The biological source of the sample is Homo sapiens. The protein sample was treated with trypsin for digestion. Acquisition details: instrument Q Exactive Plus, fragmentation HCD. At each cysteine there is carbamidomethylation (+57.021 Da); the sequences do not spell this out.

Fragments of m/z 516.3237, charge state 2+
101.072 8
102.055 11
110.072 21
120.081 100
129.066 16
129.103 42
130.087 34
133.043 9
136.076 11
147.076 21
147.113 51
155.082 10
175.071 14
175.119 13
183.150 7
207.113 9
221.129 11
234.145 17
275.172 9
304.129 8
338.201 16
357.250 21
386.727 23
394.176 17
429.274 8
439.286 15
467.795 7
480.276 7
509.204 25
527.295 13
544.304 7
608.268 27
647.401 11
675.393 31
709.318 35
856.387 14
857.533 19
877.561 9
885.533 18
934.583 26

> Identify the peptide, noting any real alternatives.
PGPARPVPLK
Chance of being right: 99%
Other possibilities: -

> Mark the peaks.
147.113 y1
357.250 y3
877.561 y8
439.286 y8 2+
934.583 y9
467.795 y9 2+
155.082 b2
675.393 b7
338.201 b7 2+
386.727 b8 2+
885.533 b9
129.103 y1-H2O
130.087 y1-NH3
647.401 a7
857.533 a9

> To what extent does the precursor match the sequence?
+4.0 ppm, based on a calculated m/z of 516.3217.

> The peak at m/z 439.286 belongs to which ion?
m/z 439.286 is assigned as y8 2+, that is, the last 8 residues (PARPVPLK), charge 2+.

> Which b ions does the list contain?
b2, b7, b8 and b9.

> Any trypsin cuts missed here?
It has none.